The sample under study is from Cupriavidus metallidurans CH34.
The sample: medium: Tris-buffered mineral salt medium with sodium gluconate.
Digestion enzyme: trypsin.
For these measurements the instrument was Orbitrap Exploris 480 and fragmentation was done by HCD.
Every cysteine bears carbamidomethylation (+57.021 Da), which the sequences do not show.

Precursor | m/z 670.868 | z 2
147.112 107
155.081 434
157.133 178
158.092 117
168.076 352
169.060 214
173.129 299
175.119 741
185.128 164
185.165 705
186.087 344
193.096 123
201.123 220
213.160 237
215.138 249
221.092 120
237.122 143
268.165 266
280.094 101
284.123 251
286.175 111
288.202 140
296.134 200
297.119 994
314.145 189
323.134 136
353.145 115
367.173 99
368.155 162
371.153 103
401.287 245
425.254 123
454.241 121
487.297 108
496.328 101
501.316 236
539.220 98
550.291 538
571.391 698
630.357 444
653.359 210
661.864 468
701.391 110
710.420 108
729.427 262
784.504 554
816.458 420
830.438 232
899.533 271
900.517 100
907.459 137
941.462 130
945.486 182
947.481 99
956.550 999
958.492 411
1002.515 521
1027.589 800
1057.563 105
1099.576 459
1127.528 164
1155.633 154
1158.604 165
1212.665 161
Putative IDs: {"QGQAGDNVGLLLR": "99%"}
Theoretical neutral mass: 1339.7208 Da; Share of listed intensity explained: 45%; Bonds covered: 10 of 12; Measured neutral mass: 1339.721 Da; Termini: one end was not made by the enzyme; Stretches of unproven order: N7-V8, G9-L10
Fragment annotation: {"y9": 956.55, "b3-17": 297.12, "y10": 1027.59, "y1": 175.12, "y5": 571.39, "y7": 784.50, "precursor-18(2+)": 661.86, "b2-18": 168.08, "b2": 186.09, "y8": 899.53, "y3": 401.29, "b2-17": 169.06, "b3-18": 296.13, "b3": 314.15, "b4-17": 368.16, "y12": 1212.67, "y2": 288.20, "a2": 158.09, "b4-18": 367.17, "b6-18": 539.22}